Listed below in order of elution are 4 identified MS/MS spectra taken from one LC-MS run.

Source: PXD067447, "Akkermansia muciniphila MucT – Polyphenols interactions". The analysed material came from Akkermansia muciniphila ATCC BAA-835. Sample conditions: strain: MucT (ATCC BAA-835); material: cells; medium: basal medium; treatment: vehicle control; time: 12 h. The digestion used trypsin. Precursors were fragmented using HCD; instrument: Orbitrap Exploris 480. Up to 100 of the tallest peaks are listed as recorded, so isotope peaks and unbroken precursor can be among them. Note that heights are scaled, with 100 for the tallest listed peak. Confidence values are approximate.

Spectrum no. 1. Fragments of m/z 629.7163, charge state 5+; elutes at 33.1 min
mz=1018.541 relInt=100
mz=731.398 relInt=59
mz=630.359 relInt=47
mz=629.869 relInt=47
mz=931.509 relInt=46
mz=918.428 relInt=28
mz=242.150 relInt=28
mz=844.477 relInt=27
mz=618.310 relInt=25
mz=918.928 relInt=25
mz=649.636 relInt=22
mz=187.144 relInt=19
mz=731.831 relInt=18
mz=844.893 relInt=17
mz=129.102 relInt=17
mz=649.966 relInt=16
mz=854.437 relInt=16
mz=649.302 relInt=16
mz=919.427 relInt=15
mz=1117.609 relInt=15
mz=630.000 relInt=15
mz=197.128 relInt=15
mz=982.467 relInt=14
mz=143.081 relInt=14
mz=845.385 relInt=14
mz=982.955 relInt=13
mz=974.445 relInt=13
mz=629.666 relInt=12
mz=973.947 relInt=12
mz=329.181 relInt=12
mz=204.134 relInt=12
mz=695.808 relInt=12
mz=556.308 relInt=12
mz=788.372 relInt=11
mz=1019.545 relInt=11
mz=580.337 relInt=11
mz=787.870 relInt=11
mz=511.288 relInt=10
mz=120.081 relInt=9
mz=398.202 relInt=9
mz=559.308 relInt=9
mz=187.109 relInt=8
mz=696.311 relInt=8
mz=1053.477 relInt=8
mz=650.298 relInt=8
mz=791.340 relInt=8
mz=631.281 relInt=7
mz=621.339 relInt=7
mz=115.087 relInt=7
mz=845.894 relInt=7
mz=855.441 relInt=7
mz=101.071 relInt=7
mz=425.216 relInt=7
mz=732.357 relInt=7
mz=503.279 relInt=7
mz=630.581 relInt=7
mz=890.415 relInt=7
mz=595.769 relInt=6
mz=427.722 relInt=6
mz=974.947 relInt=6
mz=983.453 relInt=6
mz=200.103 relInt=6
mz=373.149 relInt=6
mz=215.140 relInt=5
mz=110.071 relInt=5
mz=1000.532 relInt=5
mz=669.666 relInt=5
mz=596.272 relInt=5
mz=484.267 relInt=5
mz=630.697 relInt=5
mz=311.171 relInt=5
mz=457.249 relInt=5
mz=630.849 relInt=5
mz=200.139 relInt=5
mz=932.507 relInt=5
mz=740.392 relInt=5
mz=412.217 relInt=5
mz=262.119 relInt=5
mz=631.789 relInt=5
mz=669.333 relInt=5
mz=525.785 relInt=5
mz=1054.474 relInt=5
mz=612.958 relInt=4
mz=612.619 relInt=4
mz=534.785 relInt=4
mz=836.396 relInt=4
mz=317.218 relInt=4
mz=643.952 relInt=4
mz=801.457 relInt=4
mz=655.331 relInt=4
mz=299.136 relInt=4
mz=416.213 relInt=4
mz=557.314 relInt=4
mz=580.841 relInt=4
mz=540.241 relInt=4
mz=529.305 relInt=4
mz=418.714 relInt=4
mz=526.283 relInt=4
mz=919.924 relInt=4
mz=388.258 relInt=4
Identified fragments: 425.216 = y3; 540.241 = y4; 791.340 = y6; 890.415 = y7; 1053.477 = y8; 595.769 = y9^2; 695.808 = y11^2; 787.870 = y13^2; 844.893 = y14^2; 918.428 = y15^2; 612.619 = y15^3; 982.467 = y16^2; 200.103 = b2; 556.308 = b5; 740.392 = b7; 854.437 = b8; 427.722 = b8^2; 484.267 = b9^2; 534.785 = b10^2; 973.947 = y16-NH3^2; 311.171 = b3-NH3; 418.714 = b8-H2O^2; 525.785 = b10-H2O^2; 299.136 = PSN internal; 329.181 = NLT internal; 412.217 = PSNL internal; 416.213 = SNLT internal; 101.071 = Q immonium; 110.071 = H immonium; 120.081 = F immonium; 526.283 = b10-H2O^2 iso1; 557.314 = b5 iso1; 596.272 = y9^2 iso1; 612.958 = y15^3 iso1; 696.311 = y11^2 iso1; 788.372 = y13^2 iso1; 855.441 = b8 iso1; 918.928 = y15^2 iso1; 919.427 = y15^2 iso2; 919.924 = y15^2 iso3; 974.445 = y16-NH3^2 iso1; 974.947 = y16-NH3^2 iso2; 1054.474 = y8 iso1
Proposed peptide: AQKLDPSNLTIQFNLAEAHYVNHDYSR
Estimated confidence: secure
Mods: none; Bonds covered: 17 of 26; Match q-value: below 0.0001

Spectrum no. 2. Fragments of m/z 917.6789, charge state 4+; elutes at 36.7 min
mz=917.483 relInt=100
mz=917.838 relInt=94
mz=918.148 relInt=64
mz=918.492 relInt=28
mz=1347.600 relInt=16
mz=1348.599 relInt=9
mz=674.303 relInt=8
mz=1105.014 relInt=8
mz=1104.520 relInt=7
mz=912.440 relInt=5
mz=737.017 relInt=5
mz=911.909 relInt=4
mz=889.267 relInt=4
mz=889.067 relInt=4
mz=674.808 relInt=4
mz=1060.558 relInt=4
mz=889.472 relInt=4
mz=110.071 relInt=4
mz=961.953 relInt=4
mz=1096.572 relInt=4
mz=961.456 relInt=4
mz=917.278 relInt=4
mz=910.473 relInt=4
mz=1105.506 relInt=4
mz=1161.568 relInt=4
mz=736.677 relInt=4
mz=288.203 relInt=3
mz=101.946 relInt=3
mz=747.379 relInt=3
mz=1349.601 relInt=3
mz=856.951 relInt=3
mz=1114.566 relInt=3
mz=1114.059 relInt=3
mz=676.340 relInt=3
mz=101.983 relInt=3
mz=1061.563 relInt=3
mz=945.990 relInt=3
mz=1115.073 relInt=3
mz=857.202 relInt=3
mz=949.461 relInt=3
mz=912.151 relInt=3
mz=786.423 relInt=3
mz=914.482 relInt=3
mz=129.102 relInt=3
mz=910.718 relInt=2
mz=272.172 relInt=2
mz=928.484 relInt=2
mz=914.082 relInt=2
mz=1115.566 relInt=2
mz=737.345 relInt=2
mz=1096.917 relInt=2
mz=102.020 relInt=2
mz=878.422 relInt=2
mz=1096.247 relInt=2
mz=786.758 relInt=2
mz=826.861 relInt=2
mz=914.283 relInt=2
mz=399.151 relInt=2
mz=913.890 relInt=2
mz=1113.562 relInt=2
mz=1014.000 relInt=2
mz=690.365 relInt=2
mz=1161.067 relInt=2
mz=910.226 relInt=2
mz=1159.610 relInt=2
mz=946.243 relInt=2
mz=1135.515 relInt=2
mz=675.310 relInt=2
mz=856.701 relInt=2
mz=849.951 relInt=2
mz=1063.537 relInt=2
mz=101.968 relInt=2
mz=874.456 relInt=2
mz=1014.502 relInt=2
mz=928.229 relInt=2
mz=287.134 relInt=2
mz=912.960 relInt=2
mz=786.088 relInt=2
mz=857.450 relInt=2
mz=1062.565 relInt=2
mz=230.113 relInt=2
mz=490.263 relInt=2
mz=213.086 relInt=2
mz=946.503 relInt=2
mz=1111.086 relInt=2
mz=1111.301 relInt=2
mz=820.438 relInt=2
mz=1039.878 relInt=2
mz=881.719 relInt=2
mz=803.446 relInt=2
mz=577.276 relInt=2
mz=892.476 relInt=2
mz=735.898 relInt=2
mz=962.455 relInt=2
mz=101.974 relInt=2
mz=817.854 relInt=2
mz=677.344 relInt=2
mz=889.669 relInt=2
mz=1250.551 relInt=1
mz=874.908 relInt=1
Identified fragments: 288.203 = y2; 490.263 = y4; 676.340 = y5; 747.379 = y6; 878.422 = y7; 949.461 = y8; 1135.515 = y10; 1250.551 = y11; 1347.600 = y12; 674.303 = y12^2; 826.861 = b16^2; 911.909 = b18^2; 961.456 = b19^2; 1104.520 = b22^2; 736.677 = b22^3; 1161.067 = b23^2; 817.854 = b16-H2O^2; 287.134 = TQG internal; 399.151 = PDGE internal; 110.071 = H immonium; 674.808 = y12^2 iso1; 675.310 = y12^2 iso2; 677.344 = y5 iso1; 737.017 = b22^3 iso1; 737.345 = b22^3 iso2; 961.953 = b19^2 iso1; 962.455 = b19^2 iso2; 1105.014 = b22^2 iso1; 1105.506 = b22^2 iso2; 1161.568 = b23^2 iso1; 1348.599 = y12 iso1; 1349.601 = y12 iso2
Proposed peptide: FGVASSDKSHVDDYGSIGVTQGIPDGEAMAWSDLR
Estimated confidence: secure
Mods: none; Bonds covered: 13 of 34; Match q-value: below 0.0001

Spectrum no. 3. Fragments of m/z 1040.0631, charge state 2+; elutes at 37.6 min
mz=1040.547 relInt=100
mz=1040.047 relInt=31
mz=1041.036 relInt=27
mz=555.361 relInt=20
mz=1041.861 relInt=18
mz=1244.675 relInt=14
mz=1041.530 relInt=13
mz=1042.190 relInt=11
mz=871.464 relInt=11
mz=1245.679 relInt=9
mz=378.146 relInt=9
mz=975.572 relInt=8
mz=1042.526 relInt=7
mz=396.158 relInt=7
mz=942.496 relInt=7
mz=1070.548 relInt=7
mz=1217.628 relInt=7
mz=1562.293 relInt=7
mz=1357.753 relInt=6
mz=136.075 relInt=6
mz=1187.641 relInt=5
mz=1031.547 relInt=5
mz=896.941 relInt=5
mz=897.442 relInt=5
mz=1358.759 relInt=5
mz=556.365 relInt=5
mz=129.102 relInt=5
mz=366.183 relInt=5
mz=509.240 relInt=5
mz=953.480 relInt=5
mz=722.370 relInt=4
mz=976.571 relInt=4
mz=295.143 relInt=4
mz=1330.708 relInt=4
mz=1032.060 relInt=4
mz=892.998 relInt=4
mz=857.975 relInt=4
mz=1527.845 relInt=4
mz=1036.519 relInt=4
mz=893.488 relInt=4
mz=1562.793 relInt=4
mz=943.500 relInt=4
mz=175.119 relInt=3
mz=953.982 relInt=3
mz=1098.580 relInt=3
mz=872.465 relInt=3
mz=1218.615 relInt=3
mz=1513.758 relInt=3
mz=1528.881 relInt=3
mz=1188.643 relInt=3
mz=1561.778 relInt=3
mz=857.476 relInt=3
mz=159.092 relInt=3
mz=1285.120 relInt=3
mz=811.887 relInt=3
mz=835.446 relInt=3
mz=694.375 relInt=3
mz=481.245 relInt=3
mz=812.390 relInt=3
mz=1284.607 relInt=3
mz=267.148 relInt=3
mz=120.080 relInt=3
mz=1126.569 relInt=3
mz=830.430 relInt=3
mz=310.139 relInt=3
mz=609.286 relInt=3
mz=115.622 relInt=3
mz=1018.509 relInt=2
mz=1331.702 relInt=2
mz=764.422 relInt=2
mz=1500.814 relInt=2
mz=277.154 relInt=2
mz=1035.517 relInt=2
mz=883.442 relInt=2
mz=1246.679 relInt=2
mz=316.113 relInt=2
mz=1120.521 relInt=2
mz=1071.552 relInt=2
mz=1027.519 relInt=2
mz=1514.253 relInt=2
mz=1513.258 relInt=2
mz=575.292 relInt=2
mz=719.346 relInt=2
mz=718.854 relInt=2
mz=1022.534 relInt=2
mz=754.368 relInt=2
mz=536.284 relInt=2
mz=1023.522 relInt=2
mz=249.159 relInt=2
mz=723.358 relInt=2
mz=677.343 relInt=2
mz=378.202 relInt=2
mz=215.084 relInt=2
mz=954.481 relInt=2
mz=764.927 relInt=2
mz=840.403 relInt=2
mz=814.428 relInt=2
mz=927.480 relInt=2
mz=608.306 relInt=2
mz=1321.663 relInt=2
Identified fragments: 975.572 = y8; 1187.641 = y10; 1244.675 = y11; 1357.753 = y12; 1527.845 = y14; 764.422 = y14^2; 857.476 = y15^2; 892.998 = y16^2; 295.143 = b2; 366.183 = b3; 609.286 = b5; 722.370 = b6; 835.446 = b7; 129.102 = y1-H2O; 267.148 = a2; 1031.547 = parent-NH3^2; 120.080 = F immonium; 136.075 = Y immonium; 159.092 = W immonium; 764.927 = y14^2 iso1; 857.975 = y15^2 iso1; 976.571 = y8 iso1; 1188.643 = y10 iso1; 1245.679 = y11 iso1; 1246.679 = y11 iso2; 1358.759 = y12 iso1
Proposed peptide: FFAWGLLGPDYRGPLNKK
Estimated confidence: secure
Mods: none; Bonds covered: 8 of 17; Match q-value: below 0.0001

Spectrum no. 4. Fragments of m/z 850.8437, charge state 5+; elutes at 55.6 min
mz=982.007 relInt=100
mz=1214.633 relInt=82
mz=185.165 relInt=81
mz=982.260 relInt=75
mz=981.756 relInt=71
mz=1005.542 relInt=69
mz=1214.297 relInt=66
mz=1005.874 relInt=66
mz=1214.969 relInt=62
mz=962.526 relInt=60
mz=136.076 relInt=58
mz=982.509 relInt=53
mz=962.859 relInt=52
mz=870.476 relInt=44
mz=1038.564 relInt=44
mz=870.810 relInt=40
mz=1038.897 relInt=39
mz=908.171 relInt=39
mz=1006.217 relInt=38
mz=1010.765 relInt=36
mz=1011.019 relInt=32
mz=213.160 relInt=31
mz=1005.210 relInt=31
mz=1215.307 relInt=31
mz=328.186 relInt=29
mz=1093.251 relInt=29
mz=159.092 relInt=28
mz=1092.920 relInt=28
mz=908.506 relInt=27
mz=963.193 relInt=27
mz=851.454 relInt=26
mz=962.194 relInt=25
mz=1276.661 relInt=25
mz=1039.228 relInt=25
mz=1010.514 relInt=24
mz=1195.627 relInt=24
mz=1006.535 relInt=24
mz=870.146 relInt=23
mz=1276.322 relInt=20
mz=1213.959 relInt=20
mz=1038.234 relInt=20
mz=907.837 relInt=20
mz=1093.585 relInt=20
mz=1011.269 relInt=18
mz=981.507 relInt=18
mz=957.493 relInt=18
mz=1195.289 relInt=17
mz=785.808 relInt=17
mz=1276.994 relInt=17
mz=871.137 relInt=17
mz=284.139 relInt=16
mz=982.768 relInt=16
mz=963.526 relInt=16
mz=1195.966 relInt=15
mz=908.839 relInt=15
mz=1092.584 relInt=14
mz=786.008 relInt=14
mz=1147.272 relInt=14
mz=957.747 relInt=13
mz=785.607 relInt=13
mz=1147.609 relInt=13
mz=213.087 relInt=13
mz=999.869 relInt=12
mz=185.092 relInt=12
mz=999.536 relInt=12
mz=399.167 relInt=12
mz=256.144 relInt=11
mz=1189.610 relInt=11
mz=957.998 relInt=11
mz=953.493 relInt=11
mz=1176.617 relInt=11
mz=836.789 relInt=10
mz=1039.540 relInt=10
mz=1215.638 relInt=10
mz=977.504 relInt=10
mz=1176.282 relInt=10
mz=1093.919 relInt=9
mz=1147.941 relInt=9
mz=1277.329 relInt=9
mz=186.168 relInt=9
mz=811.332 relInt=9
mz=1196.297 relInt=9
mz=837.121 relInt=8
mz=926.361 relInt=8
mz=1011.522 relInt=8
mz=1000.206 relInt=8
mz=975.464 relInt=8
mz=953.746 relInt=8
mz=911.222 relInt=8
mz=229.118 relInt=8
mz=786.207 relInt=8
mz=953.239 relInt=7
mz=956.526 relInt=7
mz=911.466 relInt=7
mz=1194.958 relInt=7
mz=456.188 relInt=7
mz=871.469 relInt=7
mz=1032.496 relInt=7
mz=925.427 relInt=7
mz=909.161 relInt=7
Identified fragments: 1189.610 = y11; 870.146 = y23^3; 907.837 = y24^3; 962.194 = y25^3; 1005.210 = y26^3; 1038.234 = y27^3; 1092.584 = y28^3; 1194.958 = y31^3; 1213.959 = y32^3; 213.160 = b2; 328.186 = b3; 975.464 = b9; 185.165 = a2; 399.167 = DPW internal; 456.188 = DPWG internal; 136.076 = Y immonium; 159.092 = W immonium; 186.168 = a2 iso1; 870.476 = y23^3 iso1; 870.810 = y23^3 iso2; 871.137 = y23^3 iso3; 908.171 = y24^3 iso1; 908.506 = y24^3 iso2; 908.839 = y24^3 iso3; 962.526 = y25^3 iso1; 962.859 = y25^3 iso2; 963.193 = y25^3 iso3; 1005.542 = y26^3 iso1; 1005.874 = y26^3 iso2; 1006.217 = y26^3 iso3; 1038.564 = y27^3 iso1; 1038.897 = y27^3 iso2; 1039.228 = y27^3 iso3; 1092.920 = y28^3 iso1; 1093.251 = y28^3 iso2; 1093.585 = y28^3 iso3; 1195.289 = y31^3 iso1; 1195.627 = y31^3 iso2; 1195.966 = y31^3 iso3; 1214.297 = y32^3 iso1; 1214.633 = y32^3 iso2; 1214.969 = y32^3 iso3
Proposed peptide: VIDPWGGSYYVEYLTNELIRKGWAHLQEVEKLGGMAK
Estimated confidence: secure
Mods: none; Bonds covered: 11 of 36; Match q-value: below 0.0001